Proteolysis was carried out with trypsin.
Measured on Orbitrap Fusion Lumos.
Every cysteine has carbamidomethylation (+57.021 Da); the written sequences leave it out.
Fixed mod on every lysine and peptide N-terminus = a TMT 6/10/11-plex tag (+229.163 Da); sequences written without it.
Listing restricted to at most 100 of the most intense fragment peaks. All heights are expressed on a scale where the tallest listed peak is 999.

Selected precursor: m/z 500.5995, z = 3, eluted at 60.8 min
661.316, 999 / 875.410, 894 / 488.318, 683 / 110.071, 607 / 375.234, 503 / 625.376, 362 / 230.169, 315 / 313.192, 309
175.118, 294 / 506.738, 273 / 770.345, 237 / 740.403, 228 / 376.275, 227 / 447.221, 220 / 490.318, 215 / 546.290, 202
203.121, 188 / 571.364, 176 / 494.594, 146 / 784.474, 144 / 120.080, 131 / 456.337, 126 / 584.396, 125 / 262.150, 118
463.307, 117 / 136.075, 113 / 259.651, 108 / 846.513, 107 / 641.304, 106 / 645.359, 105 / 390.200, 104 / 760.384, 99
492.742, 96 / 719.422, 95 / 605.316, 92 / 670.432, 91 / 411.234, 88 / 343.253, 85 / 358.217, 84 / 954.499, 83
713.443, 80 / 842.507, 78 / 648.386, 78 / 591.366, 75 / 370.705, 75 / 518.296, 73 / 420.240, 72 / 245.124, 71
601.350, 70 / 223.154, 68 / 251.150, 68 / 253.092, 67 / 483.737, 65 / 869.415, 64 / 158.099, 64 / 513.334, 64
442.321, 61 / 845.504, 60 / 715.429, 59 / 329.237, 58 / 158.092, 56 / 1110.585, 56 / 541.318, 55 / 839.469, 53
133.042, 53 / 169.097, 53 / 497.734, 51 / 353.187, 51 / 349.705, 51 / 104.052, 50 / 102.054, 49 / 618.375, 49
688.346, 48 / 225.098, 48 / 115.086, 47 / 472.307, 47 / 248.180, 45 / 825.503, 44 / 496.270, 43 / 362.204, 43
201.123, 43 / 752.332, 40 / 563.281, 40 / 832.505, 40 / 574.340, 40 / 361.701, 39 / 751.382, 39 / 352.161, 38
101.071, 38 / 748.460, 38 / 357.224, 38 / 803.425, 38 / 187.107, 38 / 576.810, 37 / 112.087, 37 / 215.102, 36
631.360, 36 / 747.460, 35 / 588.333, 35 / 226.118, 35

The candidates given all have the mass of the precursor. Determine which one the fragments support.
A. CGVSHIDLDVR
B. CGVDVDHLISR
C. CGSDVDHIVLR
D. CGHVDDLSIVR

Answer: B

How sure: 0.99
Marked peaks:
175.118	y1
262.150	y2
375.234	y3
488.318	y4
625.376	y5
313.192	y5 2+
740.403	y6
370.705	y6 2+
839.469	y7
420.240	y7 2+
954.499	y8
1110.585	y10
390.200	b1
447.221	b2
546.290	b3
661.316	b4
760.384	b5
875.410	b6
506.738	b7 2+
563.281	b8 2+
158.092	y1-NH3
245.124	y2-NH3
357.224	y3-H2O
361.701	y6-H2O 2+
411.234	y7-H2O 2+
497.734	b7-H2O 2+
362.204	a1
518.296	a3
494.594	precursor-H2O 3+
187.107	int. VD-CO
201.123	int. IS
215.102	int. VD
223.154	int. HL-CO
225.098	int. DH-CO
251.150	int. HL
253.092	int. DH
352.161	int. VDH
110.071	immonium H
112.087	immonium R-NH3
133.042	immonium C(cam)
230.169	intact tag